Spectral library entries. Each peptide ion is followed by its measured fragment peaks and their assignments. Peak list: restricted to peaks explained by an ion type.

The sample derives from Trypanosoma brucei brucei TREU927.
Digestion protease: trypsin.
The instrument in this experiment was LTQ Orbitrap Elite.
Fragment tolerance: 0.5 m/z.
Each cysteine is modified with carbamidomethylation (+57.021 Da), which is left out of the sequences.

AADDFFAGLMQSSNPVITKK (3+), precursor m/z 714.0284
258.11;5 b3
373.16;6 b4
376.23;2 y3
520.26;6 b5
551.36;3 y10++
673.36;4 y12++
701.90;18 y13++
737.70;30 y14++
811.19;56 y15++
884.77;35 y16++
942.27;27 y17++
999.74;100 y18++
Assignment confidence: 99%